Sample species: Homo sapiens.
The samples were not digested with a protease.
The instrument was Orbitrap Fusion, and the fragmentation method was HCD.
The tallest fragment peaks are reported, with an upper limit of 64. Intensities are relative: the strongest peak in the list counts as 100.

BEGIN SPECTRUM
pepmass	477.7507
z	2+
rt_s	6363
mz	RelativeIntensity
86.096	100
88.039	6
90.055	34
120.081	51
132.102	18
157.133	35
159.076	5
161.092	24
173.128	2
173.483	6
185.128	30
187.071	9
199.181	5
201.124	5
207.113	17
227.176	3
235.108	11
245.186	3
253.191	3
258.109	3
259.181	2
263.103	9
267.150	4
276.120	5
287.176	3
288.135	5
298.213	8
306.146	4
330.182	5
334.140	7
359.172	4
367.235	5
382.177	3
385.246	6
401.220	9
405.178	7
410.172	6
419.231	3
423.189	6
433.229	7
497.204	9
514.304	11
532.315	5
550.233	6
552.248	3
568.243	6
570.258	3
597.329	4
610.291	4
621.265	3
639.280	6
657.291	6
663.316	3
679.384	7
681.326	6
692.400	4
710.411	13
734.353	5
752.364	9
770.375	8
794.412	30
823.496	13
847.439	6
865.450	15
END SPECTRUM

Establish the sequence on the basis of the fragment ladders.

The precursor, m/z 477.7507 with charge state 2+, has neutral mass 953.487 Da.

Starting from water plus a proton (19.018), the y series reads from the C-terminus:
y1 90.055: +71.037 = A
y2 161.092: +71.037 = A
y3 276.120: +115.028 = D
y4 423.189: +147.069 = F
y5 570.258: +147.069 = F
y6 657.291: +87.033 = S
y7 770.375: +113.084 = L/I
The gap from the last y ion to the whole peptide (MH+) is 184.12, which corresponds to a gap that fits A + L/I (order open)

b series, N-terminal end first, starting from the mass of a proton (1.007):
b2 185.128: +184.121 = a gap that fits A + L/I (order open)
b3 298.213: +113.085 = L/I
b4 385.246: +87.033 = S
b5 532.315: +147.069 = F
b6 679.384: +147.069 = F
b7 794.412: +115.028 = D
b8 865.450: +71.038 = A
Interval from the last b ion to the full peptide (MH+ less H2O): 71.03 = A

Putting the steps together: <gap 184.121>LSFFDAA. This is not a full sequence. Any L could be I.

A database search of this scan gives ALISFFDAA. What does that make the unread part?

The gap of 184.121 is AL, calculated 184.121.
Whole peptide: calculated 953.486 Da, measured 953.487.

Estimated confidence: firm, 99%
Peak assignments: 86.096: immonium L/I | 120.081: immonium F | 157.133: a2 | 90.055: y1 | 794.412: b7 | 185.128: b2 | 161.092: y2 | 207.113: int. SF-CO | 865.450: b8 | 514.304: b5-H2O | 235.108: int. SF | 263.103: int. FD | 752.364: y7-H2O | 497.204: int. SFFD | 187.071: int. DA | 770.375: y7 | 298.213: b3 | 405.178: y4-H2O | 679.384: b6 | 334.140: int. FDA | 423.189: y4 | 410.172: int. FFD | 847.439: b8-H2O | 639.280: y6-H2O | 657.291: y6 | 385.246: b4 | 88.039: immonium D | 159.076: int. DA-CO | 199.181: int. LI-CO | 276.120: y3 | 532.315: b5 | 201.124: int. IS | 367.235: b4-H2O | 258.109: y3-H2O | 227.176: int. LI | 570.258: y5 | 552.248: y5-H2O | 382.177: int. SFF | 173.128: int. IS-CO